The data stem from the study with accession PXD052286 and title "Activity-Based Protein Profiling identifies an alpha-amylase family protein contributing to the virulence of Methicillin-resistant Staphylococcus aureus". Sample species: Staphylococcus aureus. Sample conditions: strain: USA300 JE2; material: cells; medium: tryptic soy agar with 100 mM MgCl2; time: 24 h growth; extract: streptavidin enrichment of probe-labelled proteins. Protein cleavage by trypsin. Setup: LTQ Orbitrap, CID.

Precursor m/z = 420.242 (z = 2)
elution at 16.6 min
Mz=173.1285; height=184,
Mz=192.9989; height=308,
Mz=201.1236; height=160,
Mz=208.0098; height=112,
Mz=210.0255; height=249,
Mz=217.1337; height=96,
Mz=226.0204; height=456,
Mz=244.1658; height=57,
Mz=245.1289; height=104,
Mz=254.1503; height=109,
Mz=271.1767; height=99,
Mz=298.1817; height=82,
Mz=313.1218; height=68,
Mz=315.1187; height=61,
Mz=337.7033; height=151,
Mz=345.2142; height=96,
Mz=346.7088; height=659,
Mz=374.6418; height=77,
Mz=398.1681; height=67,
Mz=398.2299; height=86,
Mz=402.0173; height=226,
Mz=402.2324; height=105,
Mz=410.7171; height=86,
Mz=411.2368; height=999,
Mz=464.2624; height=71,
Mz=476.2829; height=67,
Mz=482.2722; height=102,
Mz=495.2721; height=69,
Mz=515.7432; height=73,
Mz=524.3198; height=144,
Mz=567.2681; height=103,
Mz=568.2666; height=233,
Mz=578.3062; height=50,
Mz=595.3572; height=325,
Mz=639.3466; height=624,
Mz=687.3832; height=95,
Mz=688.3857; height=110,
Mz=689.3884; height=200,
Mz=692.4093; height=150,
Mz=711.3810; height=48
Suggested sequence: FPLHTPK, confident, 98%
Molecular formula: C41H62N10O9
Taxon: Staphylococcus aureus
Observed mass: 838.469 Da
Residues the ladder does not order: P6-K7
Ions assigned: {"244.17": "y2", "345.21": "y3", "482.27": "y4", "595.36": "y5", "298.18": "y5++", "692.41": "y6", "346.71": "y6++", "245.13": "b2", "495.27": "b4", "464.26": "y4-H2O", "337.70": "y6-H2O++", "578.31": "b5-H2O", "217.13": "a2", "411.24": "precursor-H2O++"}